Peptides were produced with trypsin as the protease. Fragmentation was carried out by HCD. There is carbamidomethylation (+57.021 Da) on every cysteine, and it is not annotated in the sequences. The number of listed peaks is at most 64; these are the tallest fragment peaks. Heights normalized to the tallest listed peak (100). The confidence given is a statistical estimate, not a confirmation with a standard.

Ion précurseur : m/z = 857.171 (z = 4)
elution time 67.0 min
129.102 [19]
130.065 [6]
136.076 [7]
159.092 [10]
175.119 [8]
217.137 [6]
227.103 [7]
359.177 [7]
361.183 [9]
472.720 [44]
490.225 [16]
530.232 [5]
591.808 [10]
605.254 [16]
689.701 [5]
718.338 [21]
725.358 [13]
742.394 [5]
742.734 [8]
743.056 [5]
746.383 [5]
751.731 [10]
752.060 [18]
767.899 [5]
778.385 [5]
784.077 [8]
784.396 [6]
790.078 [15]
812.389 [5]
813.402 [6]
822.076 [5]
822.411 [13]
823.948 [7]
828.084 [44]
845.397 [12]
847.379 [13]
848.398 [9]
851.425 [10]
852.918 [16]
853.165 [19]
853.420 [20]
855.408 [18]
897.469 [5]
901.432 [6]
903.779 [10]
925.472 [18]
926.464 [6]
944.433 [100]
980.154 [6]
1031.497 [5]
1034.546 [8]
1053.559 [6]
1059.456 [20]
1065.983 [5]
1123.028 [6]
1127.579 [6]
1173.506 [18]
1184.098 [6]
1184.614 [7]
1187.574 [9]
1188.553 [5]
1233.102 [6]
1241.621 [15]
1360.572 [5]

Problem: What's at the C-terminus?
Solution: R = arginine.

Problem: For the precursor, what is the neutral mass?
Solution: The calculation (m/z − 1.00728) × 4 returns 3424.655 Da.

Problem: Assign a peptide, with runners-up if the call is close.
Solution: EIRNPDSLKELTHLKEYWNDPELDEGER
Conf.: confident

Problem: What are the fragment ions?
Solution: 136.076 immonium Y | 159.092 immonium W | 175.119 y1 | 227.103 internal PE | 361.183 y3 | 472.720 y8++ | 490.225 y4 | 530.232 y9++ | 591.808 b10++ | 605.254 y5 | 689.701 b17+++ | 718.338 y6 | 725.358 b6 | 751.731 b18+++ | 752.060 b18+++ 13C | 784.396 a7 | 812.389 b7 | 823.948 b14++ | 828.084 b20+++ | 847.379 y7 | 852.918 precursor-NH3++++ | 853.165 precursor-NH3++++ 13C | 853.420 precursor-NH3++++ 13C2 | 925.472 b8 | 944.433 y8 | 1059.456 y9 | 1065.983 y17++ | 1173.506 y10 | 1184.098 b19++ | 1233.102 b20-NH3++ | 1241.621 b20++

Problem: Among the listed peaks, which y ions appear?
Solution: y1, y3, y4, y5, y6, y7, y8, y9, y10 and y17.

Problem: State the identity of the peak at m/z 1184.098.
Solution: Peak at m/z 1184.098, assigned b19++: the first 19 residues (EIRNPDSLKELTHLKEYWN), charge 2+.